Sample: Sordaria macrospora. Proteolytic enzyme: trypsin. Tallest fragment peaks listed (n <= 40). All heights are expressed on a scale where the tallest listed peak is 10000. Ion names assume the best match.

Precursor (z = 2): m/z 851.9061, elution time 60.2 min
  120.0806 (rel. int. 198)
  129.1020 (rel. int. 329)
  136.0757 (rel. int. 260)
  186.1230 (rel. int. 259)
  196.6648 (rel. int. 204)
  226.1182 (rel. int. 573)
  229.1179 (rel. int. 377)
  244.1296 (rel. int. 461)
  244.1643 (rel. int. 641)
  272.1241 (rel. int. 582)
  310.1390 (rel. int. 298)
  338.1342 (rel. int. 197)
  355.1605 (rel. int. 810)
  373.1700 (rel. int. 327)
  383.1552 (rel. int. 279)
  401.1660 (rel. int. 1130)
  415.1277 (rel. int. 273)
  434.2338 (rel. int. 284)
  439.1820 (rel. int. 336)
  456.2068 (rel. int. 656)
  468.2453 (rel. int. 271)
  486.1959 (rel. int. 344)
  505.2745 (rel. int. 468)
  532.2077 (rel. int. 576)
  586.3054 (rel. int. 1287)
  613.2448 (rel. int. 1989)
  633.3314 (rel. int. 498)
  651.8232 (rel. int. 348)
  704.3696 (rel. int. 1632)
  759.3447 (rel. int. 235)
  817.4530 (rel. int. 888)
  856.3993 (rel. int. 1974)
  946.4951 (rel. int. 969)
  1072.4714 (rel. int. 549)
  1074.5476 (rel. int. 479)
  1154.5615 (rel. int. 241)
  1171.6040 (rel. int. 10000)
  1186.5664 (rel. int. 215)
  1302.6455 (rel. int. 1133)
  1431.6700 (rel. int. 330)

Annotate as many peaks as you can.
y4 434.2338; y5 +A 505.2745; y6 +Q 633.3314; y7 +A 704.3696; y8 +I 817.4530; y9 +E 946.4951; y10 +Q 1074.5476; y11 +P 1171.6040; y11++ 586.3054; y12 +M 1302.6455; y12++ 651.8232; b3 +DGV 272.1241; b4 +E 401.1660; b5 +M 532.2077; b4-H2O 383.1552; a3 244.1296; a4 373.1700; int. PQ 226.1182; int. VE 229.1179; int. PQE 355.1605; int. PQEI 468.2453

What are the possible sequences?
DGVEMPQEIAQATSAR
Reliability: 99%

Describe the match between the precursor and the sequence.
The mass error is -0.9 ppm, as the calculated m/z is 851.9069.